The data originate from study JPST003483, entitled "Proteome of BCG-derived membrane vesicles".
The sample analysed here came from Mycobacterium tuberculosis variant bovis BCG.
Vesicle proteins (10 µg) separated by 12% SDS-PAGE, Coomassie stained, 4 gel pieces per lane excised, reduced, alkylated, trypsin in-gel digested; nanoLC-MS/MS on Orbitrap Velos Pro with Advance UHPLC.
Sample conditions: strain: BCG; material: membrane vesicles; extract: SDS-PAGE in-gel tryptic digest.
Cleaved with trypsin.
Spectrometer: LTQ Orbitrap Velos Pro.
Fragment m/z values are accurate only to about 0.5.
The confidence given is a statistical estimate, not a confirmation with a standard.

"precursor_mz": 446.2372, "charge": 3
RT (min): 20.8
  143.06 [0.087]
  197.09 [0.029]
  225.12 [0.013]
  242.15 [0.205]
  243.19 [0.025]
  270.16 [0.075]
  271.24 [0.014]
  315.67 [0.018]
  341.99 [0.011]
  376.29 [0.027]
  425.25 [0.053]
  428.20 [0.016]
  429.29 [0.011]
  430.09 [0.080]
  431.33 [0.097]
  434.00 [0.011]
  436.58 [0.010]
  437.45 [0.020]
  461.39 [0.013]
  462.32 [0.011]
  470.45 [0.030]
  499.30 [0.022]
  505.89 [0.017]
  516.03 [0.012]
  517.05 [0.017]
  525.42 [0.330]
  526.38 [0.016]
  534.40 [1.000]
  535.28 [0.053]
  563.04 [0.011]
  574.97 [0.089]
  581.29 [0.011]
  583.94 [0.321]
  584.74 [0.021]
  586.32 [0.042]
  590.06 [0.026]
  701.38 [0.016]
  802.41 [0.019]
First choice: [+57.0215]-IVGAHTDSPNLR - probable
Chemical formula: C56H93N19O19
Monoisotopic mass: 1335.6895 Da
Precursor mass error: +0.2 ppm
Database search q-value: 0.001
Residues the ladder does not order: G3-A4, P9-N10, L11-R12
Peak labels:
143.06	a1
242.15	a2
376.29	b7^2
470.45	y8^2
499.30	y4
525.42	b10^2
534.40	y10^2
574.97	y11-H2O^2
583.94	y11^2
586.32	y5
701.38	y6
802.41	y7